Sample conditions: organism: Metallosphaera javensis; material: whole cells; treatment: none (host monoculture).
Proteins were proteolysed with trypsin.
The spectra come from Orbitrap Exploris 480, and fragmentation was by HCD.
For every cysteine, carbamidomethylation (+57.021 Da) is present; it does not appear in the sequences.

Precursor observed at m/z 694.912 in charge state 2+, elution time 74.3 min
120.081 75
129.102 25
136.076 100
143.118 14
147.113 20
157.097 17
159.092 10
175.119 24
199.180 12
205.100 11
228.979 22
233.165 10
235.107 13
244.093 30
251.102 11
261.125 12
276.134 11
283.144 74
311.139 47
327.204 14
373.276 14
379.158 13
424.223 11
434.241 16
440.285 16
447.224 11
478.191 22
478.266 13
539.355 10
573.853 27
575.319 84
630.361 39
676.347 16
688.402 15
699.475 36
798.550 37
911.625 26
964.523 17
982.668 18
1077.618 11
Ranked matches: {"AGDYAIVGVAVLLK": "99%"}
Share of listed intensity explained: 34%
Neutral mass: 1387.809 Da
Marked peaks: imm Y at 136.08, y8 at 798.55, y7 at 699.48, b3 at 244.09, y9 at 911.63, y1-H2O at 129.10, b5 at 478.19, y1 at 147.11, y10 at 982.67, int VGVA at 327.20, y3 at 373.28
Likely also present: FYLFQLPPSFK, charge 2, m/z 693.88; its peaks: b2 at 311.14, b3 at 424.22, y4 at 478.27, y5 at 575.32, y6 at 688.40